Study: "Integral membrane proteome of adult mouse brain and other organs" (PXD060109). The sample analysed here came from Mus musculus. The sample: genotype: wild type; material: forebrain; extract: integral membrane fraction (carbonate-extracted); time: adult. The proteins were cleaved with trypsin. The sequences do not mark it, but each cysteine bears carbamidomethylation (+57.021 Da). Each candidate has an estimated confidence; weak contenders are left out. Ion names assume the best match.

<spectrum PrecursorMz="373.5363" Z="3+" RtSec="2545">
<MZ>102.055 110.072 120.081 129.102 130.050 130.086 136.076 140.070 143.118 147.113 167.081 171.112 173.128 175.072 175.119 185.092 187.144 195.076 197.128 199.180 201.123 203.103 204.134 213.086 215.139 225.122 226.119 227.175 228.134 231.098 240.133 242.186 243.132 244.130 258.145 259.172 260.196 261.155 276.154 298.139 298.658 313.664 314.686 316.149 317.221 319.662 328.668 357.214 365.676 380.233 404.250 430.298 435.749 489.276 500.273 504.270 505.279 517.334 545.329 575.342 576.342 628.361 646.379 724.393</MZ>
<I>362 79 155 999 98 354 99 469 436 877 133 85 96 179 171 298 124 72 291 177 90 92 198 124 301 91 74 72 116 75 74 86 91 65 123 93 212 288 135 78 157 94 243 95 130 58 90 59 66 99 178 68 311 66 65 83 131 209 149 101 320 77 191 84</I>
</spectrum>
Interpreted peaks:
147.11	y1 +K
276.15	y2 +E
404.25	y3 +K
517.33	y4 +L
259.17	y4^2
646.38	y5 +E
380.23	y6^2 +L
231.10	b2 +ET
129.10	y1-18
130.09	y1-17
258.15	y2-18
628.36	y5-18
314.69	y5-18^2
435.75	y7-18^2
213.09	b2-18
102.06	a1
203.10	a2
500.27	int(ELKE)
Best match: ETELELKEK, 99%
PTMs: none
Calculated monoisotopic mass: 1117.5867 Da
Mass error: +0.4 ppm
Explained intensity: 41%
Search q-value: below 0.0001
From protein: Septin-8 (Septin8, Q8CHH9)
Location: 354-362